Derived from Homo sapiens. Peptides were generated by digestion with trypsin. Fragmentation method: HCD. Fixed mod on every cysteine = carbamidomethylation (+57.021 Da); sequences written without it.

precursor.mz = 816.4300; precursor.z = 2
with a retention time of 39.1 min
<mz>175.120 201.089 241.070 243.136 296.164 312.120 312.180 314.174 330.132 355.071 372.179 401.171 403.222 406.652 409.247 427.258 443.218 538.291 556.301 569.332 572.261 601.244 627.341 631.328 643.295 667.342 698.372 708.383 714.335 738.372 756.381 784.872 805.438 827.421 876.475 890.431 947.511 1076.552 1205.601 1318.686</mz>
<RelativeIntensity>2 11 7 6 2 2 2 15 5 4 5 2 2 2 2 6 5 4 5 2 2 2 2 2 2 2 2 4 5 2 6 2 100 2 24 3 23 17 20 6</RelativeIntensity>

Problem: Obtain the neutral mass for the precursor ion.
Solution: With 1.00728 as the proton mass, (m/z − 1.00728) × 2 = 1630.845 Da.

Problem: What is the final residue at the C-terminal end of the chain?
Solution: Arginine, written R.

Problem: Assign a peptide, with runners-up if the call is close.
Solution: EALLEEAAPPAEVHR
Match probability: 0.99

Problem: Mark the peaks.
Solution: y1 = 175.120; b2 = 201.089; int(LE) = 243.136; b3-H2O = 296.164; int(EEA-H2O) = 312.120; y2 = 312.180; b3 = 314.174; int(EEA) = 330.132; int(LEE) = 372.179; int(EEAA) = 401.171; y7^2+ = 403.222; b4-H2O = 409.247; b4 = 427.258; int(LEEA) = 443.218; b5-H2O = 538.291; b5 = 556.301; int(PPAEVH) = 631.328; y6 = 708.383; b7-H2O = 738.372; b7 = 756.381; y7 = 805.438; b8 = 827.421; y8 = 876.475; y9 = 947.511; y10 = 1076.552; y11 = 1205.601; y12 = 1318.686

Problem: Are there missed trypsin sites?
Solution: Zero missed sites.

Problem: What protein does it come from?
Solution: Protein phosphatase Slingshot homolog 1 (SSH1, Q8WYL5), residues 538 to 552.

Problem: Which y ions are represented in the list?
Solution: y1, y2, y6, y7, y8, y9, y10, y11 and y12.